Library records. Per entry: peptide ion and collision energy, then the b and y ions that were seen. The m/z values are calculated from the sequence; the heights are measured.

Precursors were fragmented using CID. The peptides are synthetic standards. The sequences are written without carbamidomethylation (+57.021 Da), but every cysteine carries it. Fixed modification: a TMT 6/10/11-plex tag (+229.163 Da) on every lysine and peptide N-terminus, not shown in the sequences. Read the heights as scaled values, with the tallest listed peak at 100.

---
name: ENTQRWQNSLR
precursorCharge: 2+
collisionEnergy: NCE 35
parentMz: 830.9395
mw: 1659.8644
mz_values: [288.203, 359.213, 375.235, 473.256, 480.262, 489.278, 544.291, 574.303, 586.804, 594.815, 617.337, 643.826, 651.837, 687.342, 702.362, 743.884, 803.416, 858.463, 1087.576, 1172.601, 1188.623, 1286.644, 1302.666, 1373.676, 1486.760]
intensity_values: [1, 6, 3, 5, 2, 4, 3, 4, 5, 2, 9, 20, 100, 12, 11, 29, 24, 5, 1, 3, 1, 8, 3, 2, 27]
annotation: ["y2", "b1", "y3", "b2", "y7++", "y4", "y8++", "b3", "b7++", "y9++", "y5", "b8++", "y10++", "b9++", "b4", "b10++", "y6", "b5", "y8", "b7", "y9", "b8", "y10", "b9", "b10"]

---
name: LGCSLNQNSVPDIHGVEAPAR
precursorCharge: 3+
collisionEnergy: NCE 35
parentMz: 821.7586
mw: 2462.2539
mz_values: [343.254, 400.276, 414.246, 418.722, 475.264, 532.778, 543.289, 560.306, 581.304, 630.838, 642.357, 647.338, 674.354, 699.378, 731.376, 760.422, 795.405, 836.437, 852.427, 874.465, 882.949, 911.459, 949.521, 952.485, 960.994, 1002.524, 1025.515, 1061.011, 1064.548, 1116.567, 1145.078, 1161.601, 1203.599, 1260.670, 1302.667, 1347.702, 1461.745, 1514.747, 1627.831]
intensity_values: [6, 2, 13, 11, 16, 1, 10, 6, 38, 4, 8, 8, 3, 35, 2, 23, 2, 17, 2, 16, 15, 6, 6, 2, 10, 10, 21, 11, 3, 4, 3, 100, 7, 3, 35, 3, 1, 7, 2]
annotation: ["b1", "b2", "y4", "y8++", "y9++", "y10++", "y5", "b3", "y11++", "y12++", "y6", "b4", "y13++", "y7", "y14++", "b5", "y15++", "y8", "y16++", "b6", "b14++", "b15++", "y9", "y18++", "b16++", "b7", "b17++", "y20++", "y10", "b8", "b20++", "y11", "b9", "y12", "b10", "y13", "y14", "b12", "b13"]

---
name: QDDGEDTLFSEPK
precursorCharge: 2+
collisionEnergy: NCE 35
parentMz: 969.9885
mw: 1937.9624
mz_values: [358.229, 376.276, 473.328, 588.283, 602.371, 645.304, 689.403, 774.347, 836.472, 889.374, 949.556, 990.421, 1050.603, 1103.505, 1165.630, 1250.574, 1294.673, 1337.606, 1351.694, 1466.648, 1563.701, 1581.748]
intensity_values: [5, 8, 100, 62, 8, 2, 17, 10, 16, 55, 5, 6, 42, 13, 9, 16, 1, 10, 50, 64, 3, 8]
annotation: ["b1", "y1", "y2", "b3", "y3", "b4", "y4", "b5", "y5", "b6", "y6", "b7", "y7", "b8", "y8", "b9", "y9", "b10", "y10", "b11", "b12", "y12"]

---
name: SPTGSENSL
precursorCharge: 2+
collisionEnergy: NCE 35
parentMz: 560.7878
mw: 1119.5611
mz_values: [219.134, 317.202, 333.177, 414.255, 462.219, 515.303, 549.251, 572.324, 606.273, 659.356, 788.399, 804.373, 902.442, 989.474]
intensity_values: [40, 60, 30, 10, 30, 70, 50, 20, 30, 50, 80, 70, 100, 20]
annotation: ["y2", "b1", "y3", "b2", "y4", "b3", "y5", "b4", "y6", "b5", "b6", "y8", "b7", "b8"]